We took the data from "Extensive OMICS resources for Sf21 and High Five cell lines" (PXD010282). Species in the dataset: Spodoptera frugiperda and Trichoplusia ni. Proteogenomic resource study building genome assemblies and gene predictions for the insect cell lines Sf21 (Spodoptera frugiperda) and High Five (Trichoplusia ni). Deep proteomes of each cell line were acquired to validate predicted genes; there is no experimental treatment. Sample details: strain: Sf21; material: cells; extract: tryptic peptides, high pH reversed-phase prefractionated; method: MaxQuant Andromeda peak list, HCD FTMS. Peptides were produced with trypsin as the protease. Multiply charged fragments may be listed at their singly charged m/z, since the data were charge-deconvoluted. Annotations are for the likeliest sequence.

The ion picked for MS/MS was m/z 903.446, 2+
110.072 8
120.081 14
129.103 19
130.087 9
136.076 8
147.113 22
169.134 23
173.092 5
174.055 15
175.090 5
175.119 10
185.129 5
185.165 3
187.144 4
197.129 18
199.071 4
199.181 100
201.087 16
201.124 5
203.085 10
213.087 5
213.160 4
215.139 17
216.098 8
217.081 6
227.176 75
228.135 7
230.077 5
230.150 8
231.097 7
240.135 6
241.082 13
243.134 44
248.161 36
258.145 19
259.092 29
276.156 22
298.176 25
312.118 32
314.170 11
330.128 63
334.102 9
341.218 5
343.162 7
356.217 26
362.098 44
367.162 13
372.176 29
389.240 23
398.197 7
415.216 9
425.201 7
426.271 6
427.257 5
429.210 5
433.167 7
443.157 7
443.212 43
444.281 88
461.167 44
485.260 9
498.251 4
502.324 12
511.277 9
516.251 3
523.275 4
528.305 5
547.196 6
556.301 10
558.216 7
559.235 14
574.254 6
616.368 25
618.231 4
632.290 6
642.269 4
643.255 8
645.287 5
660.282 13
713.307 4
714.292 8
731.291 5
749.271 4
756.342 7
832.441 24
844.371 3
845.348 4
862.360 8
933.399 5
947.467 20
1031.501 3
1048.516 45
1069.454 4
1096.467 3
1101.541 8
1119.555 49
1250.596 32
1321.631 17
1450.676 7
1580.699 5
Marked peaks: 147.11 y1, 276.16 y2, 389.24 y3, 502.32 y4, 616.37 y5, 832.44 y7, 947.47 y8, 1048.52 y9, 1119.56 y10, 1250.60 y11, 1321.63 y12, 1450.68 y13, 227.18 b2, 356.22 b3, 485.26 b4, 556.30 b5, 129.10 y1-H2O, 130.09 y1-NH3, 258.15 y2-H2O, 516.25 y9-NH3^2, 1101.54 y10-H2O, 199.18 a2, 528.31 a5, 312.12 EEA-H2O internal, 330.13 EEA internal, 341.22 NLI internal, 343.16 DNL internal, 372.18 LEE internal, 443.21 LEEA internal, 461.17 EEAM internal
Leading candidate: ILEEAMATDTDNLIEK 0.99
Mods: none; Elemental formula: C76H128N18O30S; Matched intensity: 52%; Backbone bonds with an ion: 13 of 15; Stretches of unproven order: T10-D11